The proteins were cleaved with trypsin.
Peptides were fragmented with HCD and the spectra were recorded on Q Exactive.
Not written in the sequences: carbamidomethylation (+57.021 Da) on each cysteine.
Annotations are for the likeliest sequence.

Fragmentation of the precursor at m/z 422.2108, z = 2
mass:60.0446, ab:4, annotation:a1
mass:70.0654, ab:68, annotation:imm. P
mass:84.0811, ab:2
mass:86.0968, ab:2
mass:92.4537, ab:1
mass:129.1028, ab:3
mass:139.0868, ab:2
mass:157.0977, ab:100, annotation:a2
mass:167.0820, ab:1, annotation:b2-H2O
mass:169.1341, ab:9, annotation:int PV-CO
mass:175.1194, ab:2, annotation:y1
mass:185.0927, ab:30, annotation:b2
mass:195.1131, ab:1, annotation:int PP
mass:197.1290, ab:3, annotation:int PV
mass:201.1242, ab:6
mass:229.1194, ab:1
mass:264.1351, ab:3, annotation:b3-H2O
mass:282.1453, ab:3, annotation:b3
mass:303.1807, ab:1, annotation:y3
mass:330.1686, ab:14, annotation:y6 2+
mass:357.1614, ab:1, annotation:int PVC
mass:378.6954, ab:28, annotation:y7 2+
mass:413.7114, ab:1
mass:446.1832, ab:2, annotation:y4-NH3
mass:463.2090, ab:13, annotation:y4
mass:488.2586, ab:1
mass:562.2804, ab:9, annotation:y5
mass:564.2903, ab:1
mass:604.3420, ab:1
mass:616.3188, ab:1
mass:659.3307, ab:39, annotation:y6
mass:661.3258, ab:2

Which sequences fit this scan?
{"SPPVCAGR": "high"}

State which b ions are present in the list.
b2 and b3.

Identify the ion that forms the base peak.
At m/z 157.0977: a2, corresponding to the first 2 residues (SP), charge 1+, minus CO.

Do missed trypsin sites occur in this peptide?
There are none.